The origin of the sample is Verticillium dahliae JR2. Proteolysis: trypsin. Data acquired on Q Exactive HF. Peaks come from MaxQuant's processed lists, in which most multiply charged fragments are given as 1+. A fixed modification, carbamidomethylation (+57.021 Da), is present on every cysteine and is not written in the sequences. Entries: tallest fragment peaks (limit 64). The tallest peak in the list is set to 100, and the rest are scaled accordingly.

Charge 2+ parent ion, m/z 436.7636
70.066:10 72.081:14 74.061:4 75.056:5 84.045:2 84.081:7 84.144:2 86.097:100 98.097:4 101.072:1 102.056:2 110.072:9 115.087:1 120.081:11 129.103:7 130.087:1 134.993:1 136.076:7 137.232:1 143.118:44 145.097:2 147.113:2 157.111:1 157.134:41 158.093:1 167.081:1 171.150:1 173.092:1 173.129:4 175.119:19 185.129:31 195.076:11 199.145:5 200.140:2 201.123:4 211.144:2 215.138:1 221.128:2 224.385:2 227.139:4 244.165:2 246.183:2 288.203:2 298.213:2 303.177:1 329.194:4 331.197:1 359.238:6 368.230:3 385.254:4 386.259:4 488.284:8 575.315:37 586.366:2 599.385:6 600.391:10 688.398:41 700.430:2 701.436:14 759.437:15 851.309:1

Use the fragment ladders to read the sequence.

A neutral mass of 871.513 Da follows from the precursor at m/z 436.7636 with charge 2+.

The y series is read from the C-terminus and starts from water plus a proton (19.018):
y1 175.119: +156.101 = R
y2 288.203: +113.084 = L/I
y3 359.238: +71.035 = A
y4 488.284: +129.046 = E
y5 575.315: +87.031 = S
y6 688.398: +113.083 = L/I
y7 759.437: +71.039 = A
Remaining mass between the last y ion and MH+: 113.08 = L/I

b fragments, read from the N-terminus, starting with one proton (1.007):
b2 185.129: +184.122 = tentatively A + L/I, order unknown
b3 298.213: +113.084 = L/I

Result: LALSEALR, 871.513 Da (calculated). Note that the steps do not separate L from I.

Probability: 0.99
Peak identities: {"y1": 175.119, "y2": 288.203, "y3": 359.238, "y4": 488.284, "y5": 575.315, "y6": 688.398, "y7": 759.437, "b2": 185.129, "b3": 298.213, "y1-NH3": 158.093, "a2": 157.134, "internal-LS-CO": 173.129, "internal-LS": 201.123, "imm. E-H2O": 84.045, "imm. L/I": 86.097, "imm. E": 102.056}